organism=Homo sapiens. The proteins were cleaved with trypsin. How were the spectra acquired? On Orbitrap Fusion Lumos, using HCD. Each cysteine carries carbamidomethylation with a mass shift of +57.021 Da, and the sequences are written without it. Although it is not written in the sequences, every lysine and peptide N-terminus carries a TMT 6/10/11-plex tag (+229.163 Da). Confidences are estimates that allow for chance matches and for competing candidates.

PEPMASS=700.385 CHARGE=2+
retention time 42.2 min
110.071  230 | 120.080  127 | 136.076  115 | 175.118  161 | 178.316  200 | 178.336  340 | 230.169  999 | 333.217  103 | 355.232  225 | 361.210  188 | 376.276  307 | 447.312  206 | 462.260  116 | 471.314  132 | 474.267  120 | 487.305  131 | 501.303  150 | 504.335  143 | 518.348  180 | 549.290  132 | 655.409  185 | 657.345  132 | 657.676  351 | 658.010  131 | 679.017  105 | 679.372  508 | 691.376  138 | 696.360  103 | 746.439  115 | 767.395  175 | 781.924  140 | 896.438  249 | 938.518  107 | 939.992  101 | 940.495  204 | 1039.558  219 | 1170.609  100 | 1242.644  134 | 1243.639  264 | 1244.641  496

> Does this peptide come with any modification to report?
No, none to report.

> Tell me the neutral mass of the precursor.
1398.755 Da [(m/z − 1.00728) × 2].

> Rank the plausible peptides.
1. MTSFAEQK - high

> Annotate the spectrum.
immonium F 120.080, whole tag 230.169, a1 333.217, b1 361.210, y1 376.276, b2 462.260, y2-NH3 487.305, y2 504.335, b3 549.290, precursor-H2O++ 691.376, b4 696.360, b5 767.395, b6 896.438, y6 938.518, y7 1039.558

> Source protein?
Calmodulin-regulated spectrin-associated protein 2 (CAMSAP2, Q08AD1), residues 697 to 704.

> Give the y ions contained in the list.
y1, y2, y6 and y7.